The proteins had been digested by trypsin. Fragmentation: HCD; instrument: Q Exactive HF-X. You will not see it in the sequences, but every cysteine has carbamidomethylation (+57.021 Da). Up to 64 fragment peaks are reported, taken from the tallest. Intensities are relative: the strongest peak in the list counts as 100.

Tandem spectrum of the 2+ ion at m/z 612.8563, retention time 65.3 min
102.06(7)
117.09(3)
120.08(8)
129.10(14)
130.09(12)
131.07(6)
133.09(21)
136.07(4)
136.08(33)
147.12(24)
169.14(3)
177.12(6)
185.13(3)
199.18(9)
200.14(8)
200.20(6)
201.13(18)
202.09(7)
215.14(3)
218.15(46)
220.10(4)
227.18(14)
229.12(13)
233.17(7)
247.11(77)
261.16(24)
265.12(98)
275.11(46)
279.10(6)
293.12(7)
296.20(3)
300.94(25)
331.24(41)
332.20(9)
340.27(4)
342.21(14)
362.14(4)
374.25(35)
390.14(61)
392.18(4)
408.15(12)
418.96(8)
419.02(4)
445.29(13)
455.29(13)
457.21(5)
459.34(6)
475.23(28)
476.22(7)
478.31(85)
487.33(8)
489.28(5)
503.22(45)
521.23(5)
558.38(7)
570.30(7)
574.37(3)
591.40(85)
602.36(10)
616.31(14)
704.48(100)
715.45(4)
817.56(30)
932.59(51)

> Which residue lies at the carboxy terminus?
Lysine, i.e. K.

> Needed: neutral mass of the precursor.
1223.698 Da, which is the difference m/z − 1.00728 multiplied by 2.

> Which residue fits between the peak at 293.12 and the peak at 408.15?
The peaks are 115.03 apart, matching aspartate (D) with residue mass 115.03.

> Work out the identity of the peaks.
m/z 147.12: y1 +K
m/z 218.15: y2 +A
m/z 331.24: y3 +L
m/z 478.31: y4 +F
m/z 591.40: y5 +I
m/z 296.20: y5++
m/z 704.48: y6 +L
m/z 817.56: y7 +L
m/z 932.59: y8 +D
m/z 293.12: b2 +EY
m/z 408.15: b3 +D
m/z 521.23: b4 +L
m/z 129.10: y1-H2O
m/z 130.09: y1-NH3
m/z 200.14: y2-H2O
m/z 201.13: y2-NH3
m/z 574.37: y5-NH3
m/z 275.11: b2-H2O
m/z 390.14: b3-H2O
m/z 503.22: b4-H2O
m/z 616.31: b5-H2O
m/z 102.06: a1
m/z 265.12: a2
m/z 185.13: internal LA
m/z 199.18: internal LL-CO
m/z 227.18: internal LL
m/z 229.12: internal DL
m/z 233.17: internal IF-CO
m/z 261.16: internal IF
m/z 279.10: internal YD
m/z 332.20: internal FLA
m/z 340.27: internal LLI
m/z 342.21: internal DLL
m/z 374.25: internal LIF
m/z 392.18: internal YDL
m/z 445.29: internal IFLA
m/z 455.29: internal DLLI
m/z 487.33: internal LLIF
m/z 120.08: Imm-F
m/z 136.08: Imm-Y

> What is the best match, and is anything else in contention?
{"EYDLLIFLAK": 0.99}

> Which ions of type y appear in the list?
y1, y2, y3, y4, y5, y6, y7 and y8.